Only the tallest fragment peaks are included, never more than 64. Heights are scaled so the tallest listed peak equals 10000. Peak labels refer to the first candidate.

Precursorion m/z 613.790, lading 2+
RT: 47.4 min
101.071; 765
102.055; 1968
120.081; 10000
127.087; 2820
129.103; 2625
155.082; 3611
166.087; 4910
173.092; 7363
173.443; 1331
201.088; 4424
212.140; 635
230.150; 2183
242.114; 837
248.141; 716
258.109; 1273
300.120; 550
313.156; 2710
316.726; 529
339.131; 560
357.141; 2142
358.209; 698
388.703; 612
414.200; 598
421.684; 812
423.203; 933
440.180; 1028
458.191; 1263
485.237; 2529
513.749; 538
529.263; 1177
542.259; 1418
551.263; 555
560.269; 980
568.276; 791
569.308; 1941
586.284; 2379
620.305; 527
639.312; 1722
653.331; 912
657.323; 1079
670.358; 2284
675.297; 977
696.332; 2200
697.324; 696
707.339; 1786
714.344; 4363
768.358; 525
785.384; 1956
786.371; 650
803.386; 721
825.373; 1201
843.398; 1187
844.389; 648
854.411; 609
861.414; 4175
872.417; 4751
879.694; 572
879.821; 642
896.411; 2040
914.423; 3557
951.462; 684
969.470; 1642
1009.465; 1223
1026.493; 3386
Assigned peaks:
| m/z | ion |
|---|---|
| 166.087 | y1 |
| 313.156 | y2 |
| 569.308 | y4 |
| 670.358 | y5 |
| 785.384 | y6 |
| 872.417 | y7 |
| 969.470 | y8 |
| 485.237 | y8++ |
| 1026.493 | y9 |
| 513.749 | y9++ |
| 201.088 | b2 |
| 258.109 | b3 |
| 786.371 | b8 |
| 914.423 | b9 |
| 423.203 | y3-H2O |
| 653.331 | y5-NH3 |
| 854.411 | y7-H2O |
| 951.462 | y8-H2O |
| 1009.465 | y9-NH3 |
| 768.358 | b8-H2O |
| 896.411 | b9-H2O |
| 173.092 | a2 |
| 127.087 | int GP-CO |
| 155.082 | int GP |
| 212.140 | int TK-H2O |
| 230.150 | int TK |
| 242.114 | int GPS |
| 300.120 | int PSD |
| 357.141 | int GPSD |
| 358.209 | int TKQ |
| 529.263 | int PSDTK |
| 657.323 | int PSDTKQ |
| 101.071 | immonium Q |
| 102.055 | immonium E |
| 120.081 | immonium F |
Proposed sequence: AEGPSDTKQFF, very strong
Chemical formula: C55H79N13O19 | Calculated monoisotopic mass: 1225.5615 Da | Share of listed intensity explained: 68% | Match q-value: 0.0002 | Source protein: Zinc finger protein 516 (ZNF516, Q92618) | Residues: 373-383 | Order taken from the database: A1-E2

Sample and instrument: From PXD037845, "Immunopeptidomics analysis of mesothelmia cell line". The biological material was derived from Homo sapiens. The peptides under study were measured in the absence of a protease digestion step. Mass spectrometer: Orbitrap Fusion.